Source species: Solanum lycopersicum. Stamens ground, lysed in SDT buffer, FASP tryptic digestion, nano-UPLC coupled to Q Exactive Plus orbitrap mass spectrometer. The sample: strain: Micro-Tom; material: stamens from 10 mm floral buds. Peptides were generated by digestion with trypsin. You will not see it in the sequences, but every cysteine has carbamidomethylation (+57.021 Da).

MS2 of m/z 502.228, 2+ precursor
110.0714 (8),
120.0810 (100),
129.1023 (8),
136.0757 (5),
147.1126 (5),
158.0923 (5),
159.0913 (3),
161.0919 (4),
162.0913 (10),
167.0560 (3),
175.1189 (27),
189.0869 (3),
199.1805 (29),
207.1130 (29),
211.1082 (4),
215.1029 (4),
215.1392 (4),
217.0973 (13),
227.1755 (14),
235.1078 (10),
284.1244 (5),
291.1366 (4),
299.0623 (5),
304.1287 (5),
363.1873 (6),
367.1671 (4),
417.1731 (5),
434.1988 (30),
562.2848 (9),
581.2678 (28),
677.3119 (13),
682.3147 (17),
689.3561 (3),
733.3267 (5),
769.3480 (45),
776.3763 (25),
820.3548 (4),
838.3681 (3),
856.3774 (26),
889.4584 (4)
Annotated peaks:
120.0810  F immonium
158.0923  y1-NH3
161.0919  int(ST-CO)
175.1189  y1
189.0869  int(ST)
207.1130  a2
217.0973  b2-H2O
235.1078  b2
291.1366  y5++
304.1287  b3-H2O
417.1731  y4-NH3
434.1988  y4
581.2678  y5
682.3147  y6
769.3480  y7
838.3681  y8-H2O
856.3774  y8
Putative IDs:
#1 FSSTFGSDR [secure]
Mods: none | Elemental formula: C43H62N12O16
Likely also present: LLVDAQTDK [z=2] - y1 147.1126, b2 227.1755, y3 363.1873, y5 562.2848, y6 677.3119, y7 776.3763, y8 889.4584